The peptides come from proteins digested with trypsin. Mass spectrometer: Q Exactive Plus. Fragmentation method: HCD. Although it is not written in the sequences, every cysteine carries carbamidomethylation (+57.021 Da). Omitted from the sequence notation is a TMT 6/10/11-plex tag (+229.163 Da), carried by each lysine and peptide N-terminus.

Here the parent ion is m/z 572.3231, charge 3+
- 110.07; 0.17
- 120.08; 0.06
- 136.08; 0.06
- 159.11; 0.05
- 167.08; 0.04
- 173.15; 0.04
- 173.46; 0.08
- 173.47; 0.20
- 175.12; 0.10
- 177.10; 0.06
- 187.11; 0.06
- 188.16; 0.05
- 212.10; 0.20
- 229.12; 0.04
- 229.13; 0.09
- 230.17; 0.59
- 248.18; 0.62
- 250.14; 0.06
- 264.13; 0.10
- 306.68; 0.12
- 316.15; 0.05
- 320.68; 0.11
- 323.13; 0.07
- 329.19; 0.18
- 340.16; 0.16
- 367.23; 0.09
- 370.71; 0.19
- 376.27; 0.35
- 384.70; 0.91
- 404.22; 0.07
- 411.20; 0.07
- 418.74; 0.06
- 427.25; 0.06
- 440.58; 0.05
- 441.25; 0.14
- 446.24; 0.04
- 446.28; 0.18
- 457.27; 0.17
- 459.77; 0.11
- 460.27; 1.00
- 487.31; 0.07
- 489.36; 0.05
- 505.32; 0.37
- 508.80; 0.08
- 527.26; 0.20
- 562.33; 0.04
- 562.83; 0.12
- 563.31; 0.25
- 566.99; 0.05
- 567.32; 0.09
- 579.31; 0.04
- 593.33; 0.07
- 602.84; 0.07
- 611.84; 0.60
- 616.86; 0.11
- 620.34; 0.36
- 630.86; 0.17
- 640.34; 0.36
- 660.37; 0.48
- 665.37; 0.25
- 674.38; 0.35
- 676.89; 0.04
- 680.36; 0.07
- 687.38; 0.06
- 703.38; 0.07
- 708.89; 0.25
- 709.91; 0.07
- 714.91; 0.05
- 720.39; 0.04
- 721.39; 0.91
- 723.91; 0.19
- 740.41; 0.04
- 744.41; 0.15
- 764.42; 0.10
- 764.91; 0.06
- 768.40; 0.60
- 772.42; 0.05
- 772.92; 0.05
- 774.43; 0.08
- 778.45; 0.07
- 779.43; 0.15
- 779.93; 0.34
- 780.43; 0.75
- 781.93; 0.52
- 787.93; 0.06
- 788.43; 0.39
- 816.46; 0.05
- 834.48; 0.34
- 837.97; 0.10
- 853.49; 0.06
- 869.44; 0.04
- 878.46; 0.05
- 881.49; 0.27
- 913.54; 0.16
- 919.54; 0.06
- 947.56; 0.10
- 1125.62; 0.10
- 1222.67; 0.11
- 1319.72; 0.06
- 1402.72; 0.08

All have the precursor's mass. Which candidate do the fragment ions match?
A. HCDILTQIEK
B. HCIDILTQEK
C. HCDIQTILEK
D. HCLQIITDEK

D

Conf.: 99%
Peaks accounted for: imm(H) = 110.07, cleaved tag = 230.17, b2^2+ = 264.13, b3^2+ = 320.68, b1 = 367.23, y1 = 376.27, b4^2+ = 384.70, b5^2+ = 441.25, y2-H2O = 487.31, y2 = 505.32, b2 = 527.26, y3 = 620.34, b3 = 640.34, y4-H2O = 703.38, y4 = 721.39, a4 = 740.41, b4 = 768.40, y5-H2O = 816.46, y5 = 834.48, a5 = 853.49, b5 = 881.49, y6 = 947.56